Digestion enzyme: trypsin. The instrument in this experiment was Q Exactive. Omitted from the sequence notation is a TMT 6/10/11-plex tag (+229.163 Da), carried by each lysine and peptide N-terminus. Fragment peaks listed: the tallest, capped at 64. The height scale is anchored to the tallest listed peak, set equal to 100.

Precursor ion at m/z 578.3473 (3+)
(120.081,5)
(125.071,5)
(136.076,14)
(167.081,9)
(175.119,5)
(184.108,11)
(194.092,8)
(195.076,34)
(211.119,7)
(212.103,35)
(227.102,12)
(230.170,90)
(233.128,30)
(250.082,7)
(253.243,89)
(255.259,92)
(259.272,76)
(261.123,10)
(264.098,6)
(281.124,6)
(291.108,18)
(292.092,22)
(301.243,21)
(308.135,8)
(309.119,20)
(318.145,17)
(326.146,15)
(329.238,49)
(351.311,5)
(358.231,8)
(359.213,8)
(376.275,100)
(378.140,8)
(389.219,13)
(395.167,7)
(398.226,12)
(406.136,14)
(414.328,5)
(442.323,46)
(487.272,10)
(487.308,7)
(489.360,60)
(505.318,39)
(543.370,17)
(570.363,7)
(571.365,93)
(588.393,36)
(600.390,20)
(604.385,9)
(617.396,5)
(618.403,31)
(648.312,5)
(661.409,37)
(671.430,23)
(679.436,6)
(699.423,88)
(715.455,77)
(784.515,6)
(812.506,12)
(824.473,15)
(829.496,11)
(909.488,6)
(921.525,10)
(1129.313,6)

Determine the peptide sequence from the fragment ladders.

A neutral mass of 1732.020 Da follows from the precursor at m/z 578.3473 with charge 3+.

With water plus a proton (19.018) as the starting point, the y ladder from the C-terminus reads:
y1 376.275: +357.257 = K(+229.16)
y2 505.318: +129.043 = E
y3 604.385: +99.067 = V
y4 661.409: +57.024 = G
y5 824.473: +163.064 = Y
y6 921.525: +97.052 = P
Whole peptide (MH+) minus the last y ion: 811.50 = a gap that this step does not resolve

b fragments, read from the N-terminus, starting with one proton (1.007):
b1 329.238: +328.231 = V with the terminal +229.16
b2 442.323: +113.085 = L/I
b3 571.365: +129.042 = E
b4 699.423: +128.058 = Q
b5 812.506: +113.083 = L/I

VLEQIPYGVEK is the matched peptide, and its calculated mass is 1732.018 Da. Caveat: nothing in these steps tells L from I.

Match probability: 99%
Ion assignments:
Imm-Y	136.076
tag ion	230.170
a1	301.243
internal-PYG	318.145
b1	329.238
y1	376.275
a2	414.328
b2	442.323
y2-H2O	487.308
y2	505.318
a3	543.370
b3	571.365
y3	604.385
y4	661.409
a4	671.430
b4	699.423
a5	784.515
b5	812.506
y5	824.473
y6	921.525